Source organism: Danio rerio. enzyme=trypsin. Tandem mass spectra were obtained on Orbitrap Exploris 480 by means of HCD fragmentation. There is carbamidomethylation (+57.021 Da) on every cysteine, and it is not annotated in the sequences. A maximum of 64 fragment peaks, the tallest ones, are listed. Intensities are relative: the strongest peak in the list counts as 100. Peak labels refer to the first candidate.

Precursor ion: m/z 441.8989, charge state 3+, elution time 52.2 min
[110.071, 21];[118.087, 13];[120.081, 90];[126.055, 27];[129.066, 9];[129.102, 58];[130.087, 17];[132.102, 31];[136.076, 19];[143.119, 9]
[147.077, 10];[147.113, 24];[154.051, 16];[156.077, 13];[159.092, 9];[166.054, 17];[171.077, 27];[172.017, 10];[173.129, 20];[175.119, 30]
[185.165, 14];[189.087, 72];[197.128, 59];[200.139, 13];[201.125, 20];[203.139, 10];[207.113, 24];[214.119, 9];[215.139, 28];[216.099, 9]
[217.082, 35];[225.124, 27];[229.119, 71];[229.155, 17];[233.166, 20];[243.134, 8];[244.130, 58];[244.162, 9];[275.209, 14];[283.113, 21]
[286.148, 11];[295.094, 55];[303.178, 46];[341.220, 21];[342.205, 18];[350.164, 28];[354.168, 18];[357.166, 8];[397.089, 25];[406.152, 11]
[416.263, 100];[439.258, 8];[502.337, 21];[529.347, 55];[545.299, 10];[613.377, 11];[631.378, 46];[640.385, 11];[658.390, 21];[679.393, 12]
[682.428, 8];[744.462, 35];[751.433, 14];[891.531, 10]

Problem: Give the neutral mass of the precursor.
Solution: Evaluating 3 × (m/z − 1.00728) gives 1322.675 Da.

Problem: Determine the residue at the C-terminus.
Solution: K, that is, lysine.

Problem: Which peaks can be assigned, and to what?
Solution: y1 +K 147.113, y2 +K 275.209, y4 +NL 502.337, y5 +E 631.378, y6 +I 744.462, y7 +F 891.531, b2 +SE 217.082, y1-H2O 129.102, y1-NH3 130.087, y9-H2O^2+ 545.299, a2 189.087, imm(F) 120.081

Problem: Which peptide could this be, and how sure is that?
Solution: SEESFIENLKK, 99%

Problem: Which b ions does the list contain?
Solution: b2.